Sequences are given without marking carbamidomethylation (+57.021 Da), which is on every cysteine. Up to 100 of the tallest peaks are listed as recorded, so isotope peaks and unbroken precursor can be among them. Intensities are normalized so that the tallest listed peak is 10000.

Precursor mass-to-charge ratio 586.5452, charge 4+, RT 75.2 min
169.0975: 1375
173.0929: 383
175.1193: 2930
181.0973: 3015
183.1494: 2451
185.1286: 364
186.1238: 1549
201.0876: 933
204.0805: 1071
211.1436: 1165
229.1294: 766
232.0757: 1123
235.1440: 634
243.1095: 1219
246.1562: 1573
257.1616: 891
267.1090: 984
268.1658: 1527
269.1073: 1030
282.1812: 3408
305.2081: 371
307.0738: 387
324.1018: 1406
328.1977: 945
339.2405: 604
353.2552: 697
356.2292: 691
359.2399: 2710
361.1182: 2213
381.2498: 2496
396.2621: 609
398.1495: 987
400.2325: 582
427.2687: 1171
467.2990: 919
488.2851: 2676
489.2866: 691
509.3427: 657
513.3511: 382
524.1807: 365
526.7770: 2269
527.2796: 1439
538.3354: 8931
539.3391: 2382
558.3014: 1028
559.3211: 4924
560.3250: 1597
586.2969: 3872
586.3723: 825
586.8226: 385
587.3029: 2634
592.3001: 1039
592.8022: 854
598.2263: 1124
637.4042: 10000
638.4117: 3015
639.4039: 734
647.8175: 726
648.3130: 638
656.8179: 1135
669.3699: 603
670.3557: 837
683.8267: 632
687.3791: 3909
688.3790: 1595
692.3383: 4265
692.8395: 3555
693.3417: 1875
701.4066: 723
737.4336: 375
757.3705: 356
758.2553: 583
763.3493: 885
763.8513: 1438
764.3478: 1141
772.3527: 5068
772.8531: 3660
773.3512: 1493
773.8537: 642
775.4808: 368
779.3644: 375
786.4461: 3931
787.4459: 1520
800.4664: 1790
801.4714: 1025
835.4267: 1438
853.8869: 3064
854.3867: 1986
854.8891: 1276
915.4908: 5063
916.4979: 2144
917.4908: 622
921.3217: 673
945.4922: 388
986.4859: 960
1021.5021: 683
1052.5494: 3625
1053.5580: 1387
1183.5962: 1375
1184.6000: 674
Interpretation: AGKPIAVYCAEMHEVQAEIAR - confident, 99%
Theoretical neutral mass: 2342.1511 Da
Precursor mass error: +0.2 ppm
Share of listed intensity explained: 82%
Bond coverage: 17 of 20
Measured neutral mass: 2342.152 Da
Matched peaks:
175.1193  y1
246.1562  y2
359.2399  y3
488.2851  y4
559.3211  y5
687.3791  y6
786.4461  y7
915.4908  y8
1052.5494  y9
526.7770  y9 2+
1183.5962  y10
592.3001  y10 2+
656.8179  y11 2+
692.3383  y12 2+
772.3527  y13 2+
853.8869  y14 2+
257.1616  b3
467.2990  b5
538.3354  b6
637.4042  b7
800.4664  b8
779.3644  b14 2+
229.1294  y2-NH3
669.3699  y6-H2O
670.3557  y6-NH3
647.8175  y11-H2O 2+
683.8267  y12-NH3 2+
763.3493  y13-H2O 2+
169.0975  b4-NH3 2+
173.0929  int(AE-CO)
183.1494  int(PI-CO)
185.1286  int(IA)
186.1238  int(GK)
201.0876  int(AE)
204.0805  int(CA-CO)
211.1436  int(PI)
232.0757  int(CA)
267.1090  int(HE)
269.1073  int(MH)
282.1812  int(PIA)
324.1018  int(YC)
339.2405  int(KPI)
361.1182  int(CAE)
381.2498  int(PIAV)
396.2621  int(GKPI)
398.1495  int(EMH)
524.1807  int(YCAE)
489.2866  y4 M+1
527.2796  y9 2+ M+1
539.3391  b6 M+1
560.3250  y5 M+1
592.8022  y10 2+ M+1
638.4117  b7 M+1
688.3790  y6 M+1
692.8395  y12 2+ M+1
693.3417  y12 2+ M+2
763.8513  y13-H2O 2+ M+1
764.3478  y13-H2O 2+ M+2
772.8531  y13 2+ M+1
773.3512  y13 2+ M+2
773.8537  y13 2+ M+3
787.4459  y7 M+1
801.4714  b8 M+1
854.3867  y14 2+ M+1
854.8891  y14 2+ M+2
916.4979  y8 M+1
1053.5580  y9 M+1
1184.6000  y10 M+1

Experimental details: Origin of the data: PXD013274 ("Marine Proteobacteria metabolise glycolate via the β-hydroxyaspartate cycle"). The sample originates from Paracoccus denitrificans PD1222. Sample conditions: strain: PD1222; material: cells; time: mid-exponential phase; extract: SDS lysate, tryptic peptides (SP3). Peptides were produced with trypsin as the protease. Note that the instrument was Q Exactive.